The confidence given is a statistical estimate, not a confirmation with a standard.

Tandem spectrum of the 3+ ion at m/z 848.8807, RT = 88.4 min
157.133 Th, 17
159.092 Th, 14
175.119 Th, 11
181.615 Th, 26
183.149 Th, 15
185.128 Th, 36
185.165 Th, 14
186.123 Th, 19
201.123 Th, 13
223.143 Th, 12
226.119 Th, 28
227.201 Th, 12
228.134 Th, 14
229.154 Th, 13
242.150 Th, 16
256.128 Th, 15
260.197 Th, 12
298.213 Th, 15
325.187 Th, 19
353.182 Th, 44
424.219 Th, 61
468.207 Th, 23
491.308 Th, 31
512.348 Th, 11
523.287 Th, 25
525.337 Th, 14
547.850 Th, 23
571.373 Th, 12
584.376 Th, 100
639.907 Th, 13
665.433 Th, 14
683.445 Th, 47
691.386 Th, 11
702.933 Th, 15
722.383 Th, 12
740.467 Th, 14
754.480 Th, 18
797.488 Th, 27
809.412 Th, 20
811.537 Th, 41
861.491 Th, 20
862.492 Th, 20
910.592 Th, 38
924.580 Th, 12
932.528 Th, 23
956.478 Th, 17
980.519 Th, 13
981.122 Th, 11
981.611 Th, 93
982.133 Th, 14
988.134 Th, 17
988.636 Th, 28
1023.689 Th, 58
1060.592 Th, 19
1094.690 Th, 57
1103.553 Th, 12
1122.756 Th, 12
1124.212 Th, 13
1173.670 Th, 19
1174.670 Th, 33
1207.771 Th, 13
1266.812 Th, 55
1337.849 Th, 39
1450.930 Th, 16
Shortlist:
* ALLSK[Carbamidomethyl]GLGLAIIAGSVLVKVPQVLK (confidence 0.70)
Measured neutral mass: 2543.620 Da
Assigned peaks: 157.133 a2; 185.128 b2; 201.123 int LS; 226.119 int PQ; 228.134 int QV; 242.150 int GLA; 260.197 y2; 298.213 b3; 325.187 int VPQ; 491.308 b10^2; 512.348 y9^2; 547.850 b11^2; 584.376 y5; 639.907 b13^2; 683.445 y6; 702.933 b15-H2O^2; 740.467 b7; 797.488 b8; 811.537 y7; 981.122 b20^2; 981.611 b10; 988.134 y20^2; 988.636 y20^2 iso1; 1023.689 y9; 1094.690 b11; 1122.756 y10; 1124.212 y22^2; 1207.771 b12; 1266.812 y12; 1337.849 y13; 1450.930 y14

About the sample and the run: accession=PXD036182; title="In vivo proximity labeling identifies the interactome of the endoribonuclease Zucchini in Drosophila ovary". Biological source: Drosophila melanogaster. Sample conditions: material: ovary; genotype: transgenic Zucchini-TurboID; treatment: bait: Zucchini-TurboID; extract: streptavidin-enriched biotinylated peptides. Protein digestion was performed with trypsin. Spectra from Orbitrap Eclipse, fragmentation method HCD.